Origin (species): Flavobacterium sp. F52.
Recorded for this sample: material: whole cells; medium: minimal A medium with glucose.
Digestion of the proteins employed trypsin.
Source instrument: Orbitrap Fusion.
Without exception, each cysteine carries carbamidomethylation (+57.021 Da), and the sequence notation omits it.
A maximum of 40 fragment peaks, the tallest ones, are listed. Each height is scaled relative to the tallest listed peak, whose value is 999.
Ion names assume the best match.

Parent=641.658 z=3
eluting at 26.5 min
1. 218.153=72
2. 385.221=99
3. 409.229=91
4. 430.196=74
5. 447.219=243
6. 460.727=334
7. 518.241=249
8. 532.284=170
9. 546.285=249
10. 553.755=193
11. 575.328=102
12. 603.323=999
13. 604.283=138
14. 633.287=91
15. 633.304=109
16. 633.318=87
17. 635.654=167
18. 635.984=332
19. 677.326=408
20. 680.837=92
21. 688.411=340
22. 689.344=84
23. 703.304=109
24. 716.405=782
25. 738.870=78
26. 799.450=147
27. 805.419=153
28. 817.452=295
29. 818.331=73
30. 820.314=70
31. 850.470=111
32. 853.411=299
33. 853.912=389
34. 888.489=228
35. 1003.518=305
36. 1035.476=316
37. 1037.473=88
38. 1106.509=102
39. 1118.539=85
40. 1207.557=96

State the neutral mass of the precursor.
A neutral mass of 1921.952 Da follows from (m/z − 1.00728) × 3.

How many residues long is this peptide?
17 residues in total.

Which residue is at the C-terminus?
That is lysine (K).

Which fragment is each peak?
385.221,b3
409.229,b7(2+)
430.196,y4-17
447.219,y4
460.727,y8(2+)
518.241,y9(2+)
532.284,b4
546.285,y5
553.755,y10(2+)
575.328,a5
603.323,b5
604.283,y11(2+)
635.654,precursor-18(3+)
635.984,precursor-17(3+)
677.326,y6
680.837,b12-17(2+)
688.411,a6
689.344,b12(2+)
716.405,b6
738.870,b13(2+)
799.450,b7-18
805.419,y7
817.452,b7
853.411,b15(2+)
853.912,b15(2+)+i
888.489,b8
1003.518,b9
1035.476,y9
1106.509,y10
1118.539,b10
1207.557,y11

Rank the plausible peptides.
RVEFAITAN(deam)DKMVNDAK
ID confidence: 99%

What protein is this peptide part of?
Outer membrane protein OmpA (SAMN02927916_3701, A0ABY0M434, Flavobacterium anhuiense), residues 210 to 226 (other genes whose proteins hold it: 1).